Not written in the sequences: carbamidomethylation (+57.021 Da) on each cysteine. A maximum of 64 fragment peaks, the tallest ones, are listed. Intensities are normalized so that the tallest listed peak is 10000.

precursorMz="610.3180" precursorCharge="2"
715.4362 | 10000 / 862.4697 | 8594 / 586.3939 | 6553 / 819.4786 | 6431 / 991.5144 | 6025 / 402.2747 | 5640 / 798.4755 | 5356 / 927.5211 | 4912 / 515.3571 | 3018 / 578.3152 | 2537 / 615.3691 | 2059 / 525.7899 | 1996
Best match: DLEM(ox)EALAALK [secure, 99%]
PTMs: oxidation on M4 | Calculated mass: 1218.6166 Da | Precursor error: +4.0 ppm | Matched intensity: 83% | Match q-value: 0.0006 | Order not fixed by the main ion series: D1-L2, A8-K11
Peak labels:
715.4362 | 10000 y7 / 862.4697 | 8594 y8 / 586.3939 | 6553 y6 / 819.4786 | 6431 none / 991.5144 | 6025 y9 / 402.2747 | 5640 y4 / 798.4755 | 5356 y8-CH4SO / 927.5211 | 4912 y9-CH4SO / 515.3571 | 3018 y5 / 578.3152 | 2537 parent-CH4SO^2 / 615.3691 | 2059 none / 525.7899 | 1996 none

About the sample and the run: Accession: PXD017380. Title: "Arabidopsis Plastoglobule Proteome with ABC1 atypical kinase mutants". The sample was sourced from Arabidopsis thaliana. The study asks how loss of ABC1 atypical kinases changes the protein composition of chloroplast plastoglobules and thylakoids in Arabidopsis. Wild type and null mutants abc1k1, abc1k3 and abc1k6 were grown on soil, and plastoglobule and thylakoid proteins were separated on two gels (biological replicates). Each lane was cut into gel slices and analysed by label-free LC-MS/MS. Conditions of this sample: strain: Col-0; time: 2.5 weeks growth; medium: soil, 16 hour photoperiod. The digest was prepared with trypsin. For these measurements the instrument was Q Exactive.